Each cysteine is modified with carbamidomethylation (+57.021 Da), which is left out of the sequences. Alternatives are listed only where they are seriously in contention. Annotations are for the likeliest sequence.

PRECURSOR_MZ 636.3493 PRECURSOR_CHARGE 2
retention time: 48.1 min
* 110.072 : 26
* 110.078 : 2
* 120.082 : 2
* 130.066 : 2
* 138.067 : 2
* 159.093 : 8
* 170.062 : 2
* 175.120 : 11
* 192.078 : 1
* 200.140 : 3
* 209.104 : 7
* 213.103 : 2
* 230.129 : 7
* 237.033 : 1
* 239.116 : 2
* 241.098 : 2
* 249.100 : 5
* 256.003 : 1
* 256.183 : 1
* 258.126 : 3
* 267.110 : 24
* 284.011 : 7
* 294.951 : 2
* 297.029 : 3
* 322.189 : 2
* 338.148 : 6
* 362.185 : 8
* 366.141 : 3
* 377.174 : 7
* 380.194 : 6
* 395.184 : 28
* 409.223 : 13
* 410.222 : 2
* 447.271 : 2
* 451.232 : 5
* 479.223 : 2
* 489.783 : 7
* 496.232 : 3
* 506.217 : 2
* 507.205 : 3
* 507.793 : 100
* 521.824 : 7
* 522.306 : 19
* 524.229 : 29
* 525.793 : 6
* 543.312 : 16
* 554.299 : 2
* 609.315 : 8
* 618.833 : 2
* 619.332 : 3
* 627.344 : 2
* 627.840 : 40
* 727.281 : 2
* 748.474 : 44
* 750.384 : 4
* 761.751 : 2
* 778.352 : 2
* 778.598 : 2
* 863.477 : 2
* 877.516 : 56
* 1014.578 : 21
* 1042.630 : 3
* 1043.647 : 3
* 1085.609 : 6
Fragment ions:
175.120	y1 +R
322.189	y2 +F
409.223	y3 +S
522.306	y4 +L
748.474	y6 +LL
877.516	y7 +E
1014.578	y8 +H
507.793	y8++
1085.609	y9 +A
543.312	y9++
258.126	b2 +WA
395.184	b3 +H
524.229	b4 +E
863.477	b7 +LLL
377.174	b3-H2O
506.217	b4-H2O
230.129	a2
496.232	a4
627.344	precursor-H2O++
627.840	precursor-NH3++
209.104	internal AH
239.116	internal HE-CO
249.100	internal HE-H2O
267.110	internal HE
338.148	internal AHE
362.185	internal HEL-H2O
380.194	internal HEL
451.232	internal AHEL
110.072	imm. H
120.082	imm. F
159.093	imm. W
Match: WAHELLLSFR, probability 99%
Chemical formula: C61H90N16O14
Theoretical neutral mass: 1270.6822 Da
Measured neutral mass: 1270.684 Da

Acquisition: The sample was obtained from Homo sapiens. Enzyme used for proteolysis: trypsin. Peptide fragmentation: HCD.